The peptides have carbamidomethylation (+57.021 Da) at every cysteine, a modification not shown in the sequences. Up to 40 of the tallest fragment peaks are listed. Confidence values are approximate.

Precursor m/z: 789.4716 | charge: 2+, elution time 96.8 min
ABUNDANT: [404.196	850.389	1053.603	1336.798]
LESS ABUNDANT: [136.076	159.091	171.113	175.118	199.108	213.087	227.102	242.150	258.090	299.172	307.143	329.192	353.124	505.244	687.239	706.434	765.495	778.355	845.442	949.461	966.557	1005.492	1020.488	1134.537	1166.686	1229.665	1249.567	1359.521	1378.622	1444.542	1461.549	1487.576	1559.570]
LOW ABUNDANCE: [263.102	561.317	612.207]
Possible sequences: {"LQGLLSSNPLLLPGR": "99%"}
Precursor error: -0.9 ppm; Share of listed intensity explained: 26%; Bond coverage: 7 of 14; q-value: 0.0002; Protein: NAD(P) transhydrogenase, mitochondrial (g.39551, A0A1B6FCA9); Precursor neutral mass: 1576.929 Da
Assigned peaks: 1053.603 y_10; 1336.798 y_13; 1166.686 y_11; 329.192 y_3; 175.118 y_1; 765.495 y_7; 299.172 b_3; 242.150 b_2

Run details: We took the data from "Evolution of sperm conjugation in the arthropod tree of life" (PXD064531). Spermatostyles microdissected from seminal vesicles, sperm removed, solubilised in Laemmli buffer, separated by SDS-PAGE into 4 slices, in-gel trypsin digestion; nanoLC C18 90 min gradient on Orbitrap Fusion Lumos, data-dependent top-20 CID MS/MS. Sample conditions: organism: Cuerna striata; material: spermatostyles (pooled from several males); extract: SDS-PAGE gel slice, in-gel tryptic digest; fraction: gel slice 2. The protein sample was treated with trypsin for digestion. Recorded on Orbitrap Fusion Lumos.